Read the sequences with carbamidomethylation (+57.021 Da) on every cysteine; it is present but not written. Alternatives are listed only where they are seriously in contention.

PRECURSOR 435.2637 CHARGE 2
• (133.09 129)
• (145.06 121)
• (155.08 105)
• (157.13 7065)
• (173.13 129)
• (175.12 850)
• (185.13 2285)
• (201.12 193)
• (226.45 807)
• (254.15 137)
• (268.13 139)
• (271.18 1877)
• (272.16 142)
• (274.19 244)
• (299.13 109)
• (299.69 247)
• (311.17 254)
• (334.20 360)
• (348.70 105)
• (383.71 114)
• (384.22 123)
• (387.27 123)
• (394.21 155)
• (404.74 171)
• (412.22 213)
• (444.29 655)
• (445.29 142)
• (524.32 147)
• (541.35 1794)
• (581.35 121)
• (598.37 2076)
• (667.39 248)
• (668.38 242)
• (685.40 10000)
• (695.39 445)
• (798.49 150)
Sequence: ALSGPGLVR [near certain, 99%]
Modifications: none | Formula: C38H68N12O11 | Calculated mass: 868.5131 Da | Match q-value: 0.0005 | Order not fixed by the main ion series: none
Ions assigned:
mz,ion
145.06,int(SG)
155.08,int(GP)
157.13,a2
173.13,int(LS-CO)
175.12,y1
185.13,b2
201.12,int(LS)
254.15,b3-H2O
271.18,y5^2
272.16,b3
274.19,y2
299.13,int(SGPG)
299.69,y6^2
311.17,b4-H2O
334.20,y7-H2O^2
387.27,y3
444.29,y4
524.32,y5-NH3
541.35,y5
581.35,y6-NH3
598.37,y6
667.39,y7-H2O
685.40,y7
798.49,y8

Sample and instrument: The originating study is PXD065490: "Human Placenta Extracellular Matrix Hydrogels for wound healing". Sampled organism(s): Homo sapiens. Sample details: material: decellularized placental extracellular matrix. For digestion, trypsin was used. Instrument used: Orbitrap Exploris 480.